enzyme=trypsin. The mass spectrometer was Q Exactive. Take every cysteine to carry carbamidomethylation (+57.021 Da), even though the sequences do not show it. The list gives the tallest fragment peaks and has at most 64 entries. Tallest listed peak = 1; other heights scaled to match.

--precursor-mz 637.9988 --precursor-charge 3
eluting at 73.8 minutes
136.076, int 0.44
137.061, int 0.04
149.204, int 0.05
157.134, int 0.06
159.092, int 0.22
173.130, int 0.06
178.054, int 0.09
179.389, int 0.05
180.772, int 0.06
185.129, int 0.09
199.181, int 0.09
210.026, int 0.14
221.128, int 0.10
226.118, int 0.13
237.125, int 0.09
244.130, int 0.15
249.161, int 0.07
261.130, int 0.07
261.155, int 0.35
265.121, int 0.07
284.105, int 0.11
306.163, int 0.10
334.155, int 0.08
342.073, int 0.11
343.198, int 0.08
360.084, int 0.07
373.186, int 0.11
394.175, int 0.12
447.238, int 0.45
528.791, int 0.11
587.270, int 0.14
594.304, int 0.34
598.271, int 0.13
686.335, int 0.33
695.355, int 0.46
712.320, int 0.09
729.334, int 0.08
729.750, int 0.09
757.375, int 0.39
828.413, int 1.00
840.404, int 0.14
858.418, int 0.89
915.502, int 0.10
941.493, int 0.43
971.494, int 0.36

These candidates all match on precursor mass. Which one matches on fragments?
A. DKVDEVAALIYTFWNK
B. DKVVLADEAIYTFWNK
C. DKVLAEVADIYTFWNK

A = DKVDEVAALIYTFWNK. Per candidate, the matched b and y ions number 13 for A, 9 for B and 9 for C.

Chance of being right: 99%
Annotated peaks: b8 (828.413); y6 (858.418); y5 (695.355); y3 (447.238); imm Y (136.076); b9 (941.493); b7 (757.375); y7 (971.494); y2 (261.155); y4 (594.304); b6 (686.335); imm W (159.092); b2 (244.130); y6-H2O (840.404); b5 (587.270); b2-H2O (226.118); internal YTFW (598.271); internal FW-CO (306.163); internal AL (185.129); internal YT-CO (237.125); b3 (343.198); internal FW (334.155); internal YT (265.121); internal AL-CO (157.134)